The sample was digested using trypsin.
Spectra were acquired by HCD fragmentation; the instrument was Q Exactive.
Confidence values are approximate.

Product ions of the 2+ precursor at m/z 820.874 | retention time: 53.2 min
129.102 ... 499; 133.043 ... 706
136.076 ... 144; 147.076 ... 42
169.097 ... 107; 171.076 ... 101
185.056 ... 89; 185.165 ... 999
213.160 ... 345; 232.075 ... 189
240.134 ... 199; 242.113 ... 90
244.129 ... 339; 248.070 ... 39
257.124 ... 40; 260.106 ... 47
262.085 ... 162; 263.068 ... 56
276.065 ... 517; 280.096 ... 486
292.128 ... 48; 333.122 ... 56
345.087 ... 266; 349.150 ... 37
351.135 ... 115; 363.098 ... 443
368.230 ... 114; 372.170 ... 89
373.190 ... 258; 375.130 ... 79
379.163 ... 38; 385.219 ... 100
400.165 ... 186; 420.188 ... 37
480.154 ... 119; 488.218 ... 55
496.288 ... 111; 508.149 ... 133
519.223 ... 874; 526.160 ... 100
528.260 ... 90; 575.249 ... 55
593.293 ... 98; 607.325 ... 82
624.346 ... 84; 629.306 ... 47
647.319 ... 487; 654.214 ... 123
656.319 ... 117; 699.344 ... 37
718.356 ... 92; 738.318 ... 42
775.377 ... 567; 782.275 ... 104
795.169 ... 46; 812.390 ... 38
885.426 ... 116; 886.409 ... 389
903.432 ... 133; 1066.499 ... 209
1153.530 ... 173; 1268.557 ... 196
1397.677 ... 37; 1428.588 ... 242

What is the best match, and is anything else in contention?
LVC[Carbamidomethyl]DSYQGAKPAAC[Carbamidomethyl]T (secure, 99%)

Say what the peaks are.
y2 280.096
y3 351.135
y5 519.223
y6 647.319
y7 718.356
y8 775.377
y9 903.432
y10 1066.499
y11 1153.530
y12 1268.557
y13 1428.588
b2 213.160
b3 373.190
b4 488.218
b5 575.249
b6 738.318
y2-H2O 262.085
y3-H2O 333.122
y6-H2O 629.306
y9-H2O 885.426
y9-NH3 886.409
a2 185.165
PA internal 169.097
AC[Carbamidomethyl] internal 232.075
PAA internal 240.134
C[Carbamidomethyl]D-CO internal 248.070
QGA internal 257.124
VC[Carbamidomethyl] internal 260.106
C[Carbamidomethyl]D internal 276.065
YQ internal 292.128
C[Carbamidomethyl]DS-H2O internal 345.087
YQG internal 349.150
C[Carbamidomethyl]DS internal 363.098
AKPA internal 368.230
VC[Carbamidomethyl]D internal 375.130
SYQ internal 379.163
QGAK internal 385.219
PAAC[Carbamidomethyl] internal 400.165
YQGA internal 420.188
C[Carbamidomethyl]DSY internal 526.160
imm C(cam) 133.043
imm Y 136.076

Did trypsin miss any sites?
No missed cleavages.